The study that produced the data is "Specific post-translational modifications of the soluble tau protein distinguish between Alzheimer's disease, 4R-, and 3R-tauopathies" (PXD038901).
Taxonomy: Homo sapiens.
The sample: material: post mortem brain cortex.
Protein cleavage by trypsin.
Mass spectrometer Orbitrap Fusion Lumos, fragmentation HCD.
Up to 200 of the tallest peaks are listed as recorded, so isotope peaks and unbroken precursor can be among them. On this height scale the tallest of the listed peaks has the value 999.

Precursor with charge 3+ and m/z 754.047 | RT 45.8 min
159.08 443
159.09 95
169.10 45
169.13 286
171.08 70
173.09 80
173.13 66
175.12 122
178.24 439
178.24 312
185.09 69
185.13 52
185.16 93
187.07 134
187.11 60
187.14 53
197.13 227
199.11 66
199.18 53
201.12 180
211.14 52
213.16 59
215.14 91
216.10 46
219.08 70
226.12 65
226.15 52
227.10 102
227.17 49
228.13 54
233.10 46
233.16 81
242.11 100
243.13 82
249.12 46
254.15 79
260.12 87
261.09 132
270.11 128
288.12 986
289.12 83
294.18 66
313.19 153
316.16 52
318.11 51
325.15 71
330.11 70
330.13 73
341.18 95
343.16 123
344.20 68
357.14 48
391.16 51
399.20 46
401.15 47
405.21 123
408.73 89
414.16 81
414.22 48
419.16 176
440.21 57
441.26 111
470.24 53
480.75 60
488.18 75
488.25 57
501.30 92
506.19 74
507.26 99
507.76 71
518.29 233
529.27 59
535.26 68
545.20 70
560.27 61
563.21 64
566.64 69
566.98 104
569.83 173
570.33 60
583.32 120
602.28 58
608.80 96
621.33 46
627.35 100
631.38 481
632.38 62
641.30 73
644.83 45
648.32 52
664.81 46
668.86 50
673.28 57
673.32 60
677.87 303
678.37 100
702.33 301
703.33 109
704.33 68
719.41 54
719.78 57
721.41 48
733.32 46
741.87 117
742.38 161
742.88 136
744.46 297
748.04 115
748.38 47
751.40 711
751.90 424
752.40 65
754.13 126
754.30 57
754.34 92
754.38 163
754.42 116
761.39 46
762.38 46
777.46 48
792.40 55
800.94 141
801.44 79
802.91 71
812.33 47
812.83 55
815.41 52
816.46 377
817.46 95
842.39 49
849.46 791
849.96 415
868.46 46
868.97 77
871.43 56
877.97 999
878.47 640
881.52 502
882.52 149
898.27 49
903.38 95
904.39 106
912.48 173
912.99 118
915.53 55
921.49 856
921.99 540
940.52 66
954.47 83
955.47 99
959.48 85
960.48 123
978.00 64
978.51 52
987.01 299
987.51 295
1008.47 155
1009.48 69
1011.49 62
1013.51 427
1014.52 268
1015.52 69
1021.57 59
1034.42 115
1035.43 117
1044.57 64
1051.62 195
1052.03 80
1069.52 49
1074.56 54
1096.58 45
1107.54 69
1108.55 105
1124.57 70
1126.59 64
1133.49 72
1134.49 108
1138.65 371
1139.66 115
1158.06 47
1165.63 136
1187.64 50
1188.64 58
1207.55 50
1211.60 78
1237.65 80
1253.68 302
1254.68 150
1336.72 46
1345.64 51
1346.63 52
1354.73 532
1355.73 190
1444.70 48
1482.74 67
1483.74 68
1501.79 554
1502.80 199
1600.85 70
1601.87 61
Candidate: TGEMSGPVFTDSGIHIILRTE - 99%
PTMs: none
Elemental formula: C98H158N26O33S
Calculated mass: 2259.1205 Da
Bond coverage: 16 of 20
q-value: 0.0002
Protein: Peptidyl-prolyl cis-trans isomerase NIMA-interacting 1 (PIN1, Q13526)
Taxon: Homo sapiens
Residues whose order the peaks leave open: T1-G2, G13-I14, R19-E21
Peak identities: y16++ = 877.97; b3 = 288.12; y17++ = 921.49; y15++ = 849.46; y13++ = 751.40; y16++ M+1 = 878.47; y13 = 1501.79; y17++ M+1 = 921.99; y12 = 1354.73; y7 = 881.52; y5 = 631.38; b2 = 159.08; y13++ M+1 = 751.90; y15++ M+1 = 849.96; y10 = 1138.65; y12++ = 677.87; y11 = 1253.68; y18++ = 987.01; y6 = 744.46; y18++ M+1 = 987.51; internal PV-CO = 169.13; y4 = 518.29; internal PV = 197.13; y13 M+1 = 1502.80; y9 = 1051.62; y12 M+1 = 1355.73; b4 = 419.16; y17-H2O++ = 912.48; y10++ = 569.83; y11 M+1 = 1254.68; y7 M+1 = 882.52; y14++ = 800.94; internal GE = 187.07; internal EM = 261.09; b3-H2O = 270.11; y3 = 405.21; y17-H2O++ M+1 = 912.99; prec-H2O+++ = 748.04; y10 M+1 = 1139.66; y7++ = 441.26; internal SGP = 242.11; y11++ = 627.35; y12++ M+1 = 678.37; internal SGPV = 341.18; a3 = 260.12; b3 M+1 = 289.12; y14++ M+1 = 801.44; internal GPV = 254.15; y16-H2O++ = 868.97; b5-H2O = 488.18; b5 = 506.19; internal MS = 219.08; y14 = 1600.85; b6-H2O = 545.20; internal PVF = 344.20; y13++ M+2 = 752.40; b6 = 563.21; y18-H2O++ = 978.00; y5 M+1 = 632.38; internal PVFTD = 560.27; y10++ M+1 = 570.33; internal II-CO = 199.18; internal GEM = 318.11; a4 = 391.16; y12-H2O++ = 668.86; internal II = 227.17; b4-H2O = 401.15; prec-H2O+++ M+1 = 748.38; y12-H2O = 1336.72; internal FT = 249.12; internal EM-CO = 233.10